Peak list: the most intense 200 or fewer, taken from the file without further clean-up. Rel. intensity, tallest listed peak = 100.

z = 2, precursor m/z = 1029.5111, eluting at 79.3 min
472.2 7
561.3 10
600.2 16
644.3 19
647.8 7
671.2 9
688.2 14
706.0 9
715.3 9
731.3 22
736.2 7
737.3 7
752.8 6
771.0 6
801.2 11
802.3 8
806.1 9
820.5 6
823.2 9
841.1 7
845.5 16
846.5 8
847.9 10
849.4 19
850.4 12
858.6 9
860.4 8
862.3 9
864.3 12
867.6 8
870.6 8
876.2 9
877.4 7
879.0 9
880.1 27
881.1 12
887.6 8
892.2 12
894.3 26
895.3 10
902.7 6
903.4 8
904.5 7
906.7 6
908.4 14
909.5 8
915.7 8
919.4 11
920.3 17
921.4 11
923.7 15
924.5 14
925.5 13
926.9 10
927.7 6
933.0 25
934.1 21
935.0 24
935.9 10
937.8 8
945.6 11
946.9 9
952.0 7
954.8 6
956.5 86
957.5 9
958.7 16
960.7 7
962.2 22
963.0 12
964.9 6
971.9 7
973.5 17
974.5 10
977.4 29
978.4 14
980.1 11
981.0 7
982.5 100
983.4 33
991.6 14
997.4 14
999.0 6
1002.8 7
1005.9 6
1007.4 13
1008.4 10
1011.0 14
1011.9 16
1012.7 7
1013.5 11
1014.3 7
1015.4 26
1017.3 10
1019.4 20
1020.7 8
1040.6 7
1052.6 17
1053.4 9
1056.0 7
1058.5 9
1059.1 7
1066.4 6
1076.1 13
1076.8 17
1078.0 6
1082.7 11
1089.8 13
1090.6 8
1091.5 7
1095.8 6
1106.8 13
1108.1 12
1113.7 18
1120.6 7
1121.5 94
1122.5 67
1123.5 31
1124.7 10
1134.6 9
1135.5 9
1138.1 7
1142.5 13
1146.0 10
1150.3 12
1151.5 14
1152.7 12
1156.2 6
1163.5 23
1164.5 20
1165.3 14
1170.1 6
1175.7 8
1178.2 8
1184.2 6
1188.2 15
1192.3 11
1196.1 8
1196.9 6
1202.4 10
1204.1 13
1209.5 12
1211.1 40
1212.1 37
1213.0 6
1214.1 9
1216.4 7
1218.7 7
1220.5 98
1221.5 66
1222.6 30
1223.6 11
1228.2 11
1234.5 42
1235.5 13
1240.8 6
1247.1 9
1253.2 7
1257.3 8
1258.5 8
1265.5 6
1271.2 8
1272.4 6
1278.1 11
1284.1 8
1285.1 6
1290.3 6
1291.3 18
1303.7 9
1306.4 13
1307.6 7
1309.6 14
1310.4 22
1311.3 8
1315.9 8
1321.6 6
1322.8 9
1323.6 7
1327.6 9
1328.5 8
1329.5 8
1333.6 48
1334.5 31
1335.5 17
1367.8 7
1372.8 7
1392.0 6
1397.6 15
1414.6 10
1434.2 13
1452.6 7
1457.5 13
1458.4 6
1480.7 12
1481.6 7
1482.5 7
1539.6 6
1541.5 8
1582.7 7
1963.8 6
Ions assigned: 561.3 [y10²⁺]; 644.3 [y6]; 731.3 [y7]; 894.3 [y8]; 895.3 [y8 13C]; 919.4 [b8-H2O]; 1007.4 [y9]; 1008.4 [y9 13C]; 1121.5 [y10]; 1122.5 [y10 13C]; 1234.5 [y11]; 1235.5 [y11 13C]; 1309.6 [b11-H2O]; 1310.4 [b11-NH3]; 1311.3 [b11-NH3 13C]; 1327.6 [b11]; 1328.5 [b11 13C]; 1397.6 [y12 or b12-NH3]; 1414.6 [b12]; 1582.7 [b14]
Sequences that fit:
1) ISEDCLYLNIYSPADLTK	0.75

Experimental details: Proteolysis was carried out with trypsin. Precursor fragmentation: CID. Expect fragment mass errors of up to 0.5 m/z.